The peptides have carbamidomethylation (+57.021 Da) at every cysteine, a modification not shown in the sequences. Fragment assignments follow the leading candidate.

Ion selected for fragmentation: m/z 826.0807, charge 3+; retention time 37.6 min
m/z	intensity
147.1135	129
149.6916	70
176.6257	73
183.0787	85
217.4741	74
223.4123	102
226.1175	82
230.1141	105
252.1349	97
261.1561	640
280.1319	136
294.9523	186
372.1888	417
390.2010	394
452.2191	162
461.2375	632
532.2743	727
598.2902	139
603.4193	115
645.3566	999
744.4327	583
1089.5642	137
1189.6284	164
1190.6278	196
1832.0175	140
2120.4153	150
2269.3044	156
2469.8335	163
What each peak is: {"147.1135": "y1", "183.0787": "b2-H2O", "230.1141": "TQ internal", "261.1561": "y2", "280.1319": "b3-H2O", "372.1888": "y3-H2O", "390.2010": "y3", "452.2191": "b5-H2O", "461.2375": "y4", "532.2743": "y5", "598.2902": "b6", "645.3566": "y6", "744.4327": "y7", "1089.5642": "y21^2", "1189.6284": "y11", "1190.6278": "y11 isotope"}
Match: EAPATQASSTTQLTDTQVLAAENK with an M+1 precursor
Est. probability: 90%
Modifications: none
Chemical formula: C102H171N29O42
Monoisotopic mass: 2474.2136 Da
Share of listed intensity explained: 80%
From protein: Melanoma-associated antigen D2 (MAGED2, Q9UNF1)
Location: 77-100
Taxon: Homo sapiens
Observed mass: 2475.220 Da (M+1 peak)
Stretches of unproven order: E1-P3, A4-Q6, A7-L13, T14-Q17

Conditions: The sample derives from Homo sapiens. Digest: trypsin. Method used for fragmentation: HCD.